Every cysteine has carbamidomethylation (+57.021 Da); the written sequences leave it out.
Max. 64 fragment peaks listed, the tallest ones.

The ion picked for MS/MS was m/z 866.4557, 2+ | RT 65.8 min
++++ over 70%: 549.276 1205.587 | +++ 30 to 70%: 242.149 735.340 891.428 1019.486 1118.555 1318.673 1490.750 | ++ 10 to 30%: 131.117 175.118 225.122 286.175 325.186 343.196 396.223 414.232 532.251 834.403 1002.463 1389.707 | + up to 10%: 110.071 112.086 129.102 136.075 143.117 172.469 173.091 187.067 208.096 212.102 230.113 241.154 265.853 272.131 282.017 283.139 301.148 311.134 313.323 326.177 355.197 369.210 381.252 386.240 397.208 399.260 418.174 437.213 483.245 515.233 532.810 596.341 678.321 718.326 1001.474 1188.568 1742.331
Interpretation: LQTAISVQGVGEPYNR, near certain
Elemental formula: C75H122N22O25
Calculated monoisotopic mass: 1730.8951 Da
Error: +1.0 ppm
Precursor neutral mass: 1730.897 Da
Annotated peaks: 112.09 is immonium R-17 | 136.08 is immonium Y | 173.09 is internal TA | 175.12 is y1 | 212.10 is internal QT-18 | 225.12 is b2-17 | 230.11 is internal QT | 242.15 is b2 | 272.13 is y2-17 | 283.14 is internal QTA-18 | 286.18 is internal TAI | 301.15 is internal QTA | 325.19 is b3-18 | 343.20 is b3 | 386.24 is a4 | 396.22 is b4-18 | 397.21 is b4-17 | 414.23 is b4 | 437.21 is y8-18^2+ | 532.25 is y4-17 | 549.28 is y4 | 596.34 is b6-18 | 678.32 is y5 | 735.34 is y6 | 834.40 is y7 | 891.43 is y8 | 1001.47 is y9-18 | 1002.46 is y9-17 | 1019.49 is y9 | 1118.56 is y10 | 1188.57 is y11-17 | 1205.59 is y11 | 1318.67 is y12 | 1389.71 is y13 | 1490.75 is y14

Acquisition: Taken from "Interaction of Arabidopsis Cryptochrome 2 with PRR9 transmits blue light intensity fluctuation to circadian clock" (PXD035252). The sample comes from Arabidopsis thaliana. Sample conditions: genotype: PRR9:PRR9-GFP transgenic; material: seedlings; treatment: blue light 40 µmol m-2 s-1; time: 5 h blue light from ZT0 (ZT5); medium: MS medium with 3% sucrose; extract: GFP-Trap immunoprecipitation of PRR9-GFP, on-bead trypsin digest. The protease here was trypsin. The instrument was Orbitrap Fusion Lumos, and the fragmentation method was HCD.